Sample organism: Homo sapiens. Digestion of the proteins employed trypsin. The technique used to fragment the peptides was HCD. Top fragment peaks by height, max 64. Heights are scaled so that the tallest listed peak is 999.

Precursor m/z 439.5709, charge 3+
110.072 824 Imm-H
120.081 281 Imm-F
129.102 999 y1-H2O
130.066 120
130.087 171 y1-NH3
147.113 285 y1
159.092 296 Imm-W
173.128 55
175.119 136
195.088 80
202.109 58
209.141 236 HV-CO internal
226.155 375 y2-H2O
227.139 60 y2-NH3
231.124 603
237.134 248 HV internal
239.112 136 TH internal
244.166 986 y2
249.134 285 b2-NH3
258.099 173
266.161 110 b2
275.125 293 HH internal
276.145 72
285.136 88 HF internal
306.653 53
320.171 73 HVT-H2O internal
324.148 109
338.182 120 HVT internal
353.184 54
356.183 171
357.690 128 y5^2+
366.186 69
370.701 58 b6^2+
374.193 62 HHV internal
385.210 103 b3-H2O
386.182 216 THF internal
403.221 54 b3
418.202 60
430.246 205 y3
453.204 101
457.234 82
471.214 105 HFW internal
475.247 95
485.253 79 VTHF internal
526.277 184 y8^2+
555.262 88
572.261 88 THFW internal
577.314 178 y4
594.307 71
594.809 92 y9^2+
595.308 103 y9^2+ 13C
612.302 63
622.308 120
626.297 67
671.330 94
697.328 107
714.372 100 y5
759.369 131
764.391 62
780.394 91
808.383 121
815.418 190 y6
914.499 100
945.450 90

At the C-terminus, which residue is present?
That is lysine (K).

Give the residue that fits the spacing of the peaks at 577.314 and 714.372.
A residue mass of 137.059, that of histidine (H), matches the observed gap of 137.058.

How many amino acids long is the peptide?
Its length is 10 residues.

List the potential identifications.
KHHVTHFWPK, very strong

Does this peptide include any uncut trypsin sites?
The peptide has 1, after K1.

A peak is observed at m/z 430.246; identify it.
The annotation at m/z 430.246 is y3, which stands for the last 3 residues (WPK), charge 1+.

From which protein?
Thyroid hormone receptor beta (THRB, P10828), residues 411 to 420.

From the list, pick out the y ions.
y1, y2, y3, y4, y5, y6, y8 and y9.